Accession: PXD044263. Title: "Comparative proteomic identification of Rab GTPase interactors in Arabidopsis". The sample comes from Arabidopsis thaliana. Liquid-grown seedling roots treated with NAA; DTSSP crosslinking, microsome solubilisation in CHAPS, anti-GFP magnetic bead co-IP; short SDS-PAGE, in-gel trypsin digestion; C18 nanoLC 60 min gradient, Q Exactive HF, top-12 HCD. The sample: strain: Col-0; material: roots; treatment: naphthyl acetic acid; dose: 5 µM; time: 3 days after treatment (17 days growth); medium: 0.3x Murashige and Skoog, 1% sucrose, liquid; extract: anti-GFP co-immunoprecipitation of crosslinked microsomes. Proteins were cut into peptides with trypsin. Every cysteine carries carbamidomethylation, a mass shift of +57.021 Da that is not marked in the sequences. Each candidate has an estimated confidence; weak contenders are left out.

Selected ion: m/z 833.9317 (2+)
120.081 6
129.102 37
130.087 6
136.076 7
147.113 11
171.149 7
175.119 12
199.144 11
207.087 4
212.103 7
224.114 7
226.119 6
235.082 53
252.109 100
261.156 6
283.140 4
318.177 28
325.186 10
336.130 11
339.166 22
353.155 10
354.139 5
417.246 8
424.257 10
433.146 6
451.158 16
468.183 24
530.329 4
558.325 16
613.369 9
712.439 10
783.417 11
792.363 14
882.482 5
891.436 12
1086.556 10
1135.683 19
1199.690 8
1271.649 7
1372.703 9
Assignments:
147.113  y1 +K
261.156  y2 +N
318.177  y3 +G
417.246  y4 +V
530.329  y5 +L
1199.690  y11
252.109  b2 +NH
353.155  b3 +T
468.183  b4 +D
792.363  b7 +PNI
891.436  b8 +V
129.102  y1-H2O
130.087  y1-NH3
613.369  y6-CH4SO
712.439  y7-CH4SO
1135.683  y11-CH4SO
235.082  b2-NH3
336.130  b3-NH3
451.158  b4-NH3
224.114  a2
171.149  internal VV-CO
199.144  internal VV
212.103  internal PN
325.186  internal PNI
354.139  internal HTD
424.257  internal PNIV
Top hit: NHTDPNIVVM(+15.99)LVGNK 0.99
Modifications: oxidation on M10 | Formula: C71H119N21O23S | Calculated mass: 1665.8508 Da | Mass error: -1.2 ppm | Intensity explained: 78% | Residues the ladder does not order: N1-H2, P5-I7, V9-M10